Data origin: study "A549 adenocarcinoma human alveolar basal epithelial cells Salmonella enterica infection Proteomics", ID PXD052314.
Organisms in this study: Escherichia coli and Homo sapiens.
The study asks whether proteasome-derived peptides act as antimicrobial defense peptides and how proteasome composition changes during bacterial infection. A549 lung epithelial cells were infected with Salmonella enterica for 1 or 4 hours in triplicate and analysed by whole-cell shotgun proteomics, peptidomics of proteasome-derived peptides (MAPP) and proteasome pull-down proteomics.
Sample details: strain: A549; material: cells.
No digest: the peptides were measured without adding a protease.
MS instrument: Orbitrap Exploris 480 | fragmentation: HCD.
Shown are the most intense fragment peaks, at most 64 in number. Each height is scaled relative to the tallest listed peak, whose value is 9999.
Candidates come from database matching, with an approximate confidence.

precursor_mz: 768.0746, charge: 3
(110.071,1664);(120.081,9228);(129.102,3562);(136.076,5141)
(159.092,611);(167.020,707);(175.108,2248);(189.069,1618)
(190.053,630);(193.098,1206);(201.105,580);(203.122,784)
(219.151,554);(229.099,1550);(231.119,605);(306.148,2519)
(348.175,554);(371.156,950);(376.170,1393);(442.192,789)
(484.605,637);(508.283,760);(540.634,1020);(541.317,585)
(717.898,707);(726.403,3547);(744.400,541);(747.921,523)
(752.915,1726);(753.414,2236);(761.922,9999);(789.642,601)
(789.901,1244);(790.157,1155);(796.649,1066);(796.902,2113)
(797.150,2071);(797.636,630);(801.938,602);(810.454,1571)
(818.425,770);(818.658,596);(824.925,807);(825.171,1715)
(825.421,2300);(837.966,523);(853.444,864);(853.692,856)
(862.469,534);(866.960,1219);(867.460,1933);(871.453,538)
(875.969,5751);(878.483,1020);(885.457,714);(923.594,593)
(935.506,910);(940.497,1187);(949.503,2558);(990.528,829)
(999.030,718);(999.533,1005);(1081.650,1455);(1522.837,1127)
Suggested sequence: QGGAKRVIISAPSADAPMFVMGV
Probability correct: 0.90
PTMs: none | Precursor error: +2.0 ppm | Intensity explained: 58% | From protein: Glyceraldehyde-3-phosphate dehydrogenase (GAPDH, P04406) | Protein's organism: Homo sapiens | Measured neutral mass: 2301.202 Da
Ions assigned:
  120.081 immonium F
  175.108 y2
  189.069 internal MG
  201.105 internal PM-CO
  229.099 internal PM
  306.148 y3
  371.156 internal PSAD
  376.170 internal PMF
  442.192 internal PSADA
  726.403 b15 2+
  752.915 b16-H2O 2+
  753.414 b16-NH3 2+
  761.922 b16 2+
  801.938 b17-NH3 2+
  810.454 b17 2+
  866.960 b18-H2O 2+
  867.460 b18-NH3 2+
  875.969 b18 2+
  940.497 b19-H2O 2+
  949.503 b19 2+
  990.528 b20-NH3 2+
  999.030 b20 2+
  999.533 b20 2+ M+1
  1081.650 b11
  1522.837 b16